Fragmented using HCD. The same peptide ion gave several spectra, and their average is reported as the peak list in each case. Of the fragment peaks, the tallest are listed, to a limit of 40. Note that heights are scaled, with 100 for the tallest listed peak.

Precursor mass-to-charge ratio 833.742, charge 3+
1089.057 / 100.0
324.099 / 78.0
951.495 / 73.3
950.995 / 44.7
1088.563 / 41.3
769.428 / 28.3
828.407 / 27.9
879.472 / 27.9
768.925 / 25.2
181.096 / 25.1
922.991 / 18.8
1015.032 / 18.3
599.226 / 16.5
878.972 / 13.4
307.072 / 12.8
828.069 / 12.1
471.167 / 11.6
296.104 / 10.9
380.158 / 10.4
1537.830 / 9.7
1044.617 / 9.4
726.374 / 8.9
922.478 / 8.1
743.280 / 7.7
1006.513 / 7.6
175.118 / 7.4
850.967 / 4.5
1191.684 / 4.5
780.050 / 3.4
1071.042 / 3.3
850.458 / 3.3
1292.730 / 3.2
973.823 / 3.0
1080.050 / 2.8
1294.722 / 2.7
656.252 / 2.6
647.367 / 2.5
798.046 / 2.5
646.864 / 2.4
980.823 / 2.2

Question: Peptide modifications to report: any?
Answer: Yes, it has carbamidomethylation on C2.

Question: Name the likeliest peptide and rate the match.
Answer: YC[Carbamidomethyl]FQGSGYPFTFGGGTKVEIKR - 99%

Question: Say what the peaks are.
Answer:
175.118,y1
296.104,a2
324.099,b2
471.167,b3
599.226,b4
646.864,y12²⁺
647.367,y12²⁺+i
656.252,b5
743.280,b6
768.925,y14²⁺
769.428,y14²⁺+i
828.069,precursor-NH3³⁺
828.407,precursor-NH3³⁺+i
850.458,y15²⁺
850.967,y15²⁺+i
878.972,y16²⁺
879.472,y16²⁺+i
922.478,y17²⁺
950.995,y18²⁺
951.495,y18²⁺+i
1006.513,y19-NH3²⁺
1015.032,y19²⁺
1044.617,y10
1080.050,y20-NH3²⁺
1088.563,y20²⁺
1089.057,y20²⁺+i
1191.684,y11
1292.730,y12

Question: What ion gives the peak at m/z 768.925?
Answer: What appears at m/z 768.925 is y14²⁺, namely the last 14 residues (PFTFGGGTKVEIKR), charge 2+.